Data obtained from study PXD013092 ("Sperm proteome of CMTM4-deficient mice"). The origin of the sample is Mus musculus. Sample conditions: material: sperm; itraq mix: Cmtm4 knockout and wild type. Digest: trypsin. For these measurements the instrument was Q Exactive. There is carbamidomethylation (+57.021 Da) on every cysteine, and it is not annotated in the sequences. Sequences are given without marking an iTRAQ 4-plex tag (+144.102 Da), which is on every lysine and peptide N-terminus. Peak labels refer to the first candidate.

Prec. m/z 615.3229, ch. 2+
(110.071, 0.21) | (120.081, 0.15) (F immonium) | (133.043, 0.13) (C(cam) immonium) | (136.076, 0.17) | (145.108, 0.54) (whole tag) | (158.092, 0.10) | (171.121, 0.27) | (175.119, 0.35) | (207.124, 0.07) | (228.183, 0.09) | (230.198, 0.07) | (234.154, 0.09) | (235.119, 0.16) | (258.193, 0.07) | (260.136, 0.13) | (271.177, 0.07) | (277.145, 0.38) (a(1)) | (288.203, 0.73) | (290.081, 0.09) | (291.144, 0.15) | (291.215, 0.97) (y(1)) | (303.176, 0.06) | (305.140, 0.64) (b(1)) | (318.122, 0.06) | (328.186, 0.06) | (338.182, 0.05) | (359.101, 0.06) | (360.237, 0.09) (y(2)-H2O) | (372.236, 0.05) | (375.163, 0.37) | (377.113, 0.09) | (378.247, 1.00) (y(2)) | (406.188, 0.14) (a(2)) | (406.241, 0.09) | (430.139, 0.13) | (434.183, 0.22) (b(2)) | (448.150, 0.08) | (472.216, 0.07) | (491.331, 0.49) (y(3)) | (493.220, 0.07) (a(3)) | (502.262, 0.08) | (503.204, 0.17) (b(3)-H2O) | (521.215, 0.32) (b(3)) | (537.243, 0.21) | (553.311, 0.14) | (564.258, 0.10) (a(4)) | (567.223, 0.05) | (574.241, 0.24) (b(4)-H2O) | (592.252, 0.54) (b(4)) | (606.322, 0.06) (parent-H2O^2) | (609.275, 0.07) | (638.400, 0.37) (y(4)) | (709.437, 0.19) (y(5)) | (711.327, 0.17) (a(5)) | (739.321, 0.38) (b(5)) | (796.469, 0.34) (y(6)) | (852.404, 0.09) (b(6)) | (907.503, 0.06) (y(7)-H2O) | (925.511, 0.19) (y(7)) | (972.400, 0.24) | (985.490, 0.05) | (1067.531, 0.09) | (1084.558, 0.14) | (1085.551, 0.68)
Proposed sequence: CESAFLSK, probability 99%
PTMs: only the fixed ones
Formula: C48[13C]6H88N12[15N]2O16S
Calculated mass: 1228.6365 Da
Precursor error: -4.3 ppm
Matched intensity: 58%
Bond coverage: 7 of 7
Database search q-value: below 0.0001
From protein: Large ribosomal subunit protein eL24 (Rpl24, Q8BP67)
Protein positions: 36-43
Species: Mus musculus
Neutral mass: 1228.631 Da
Order taken from the database: none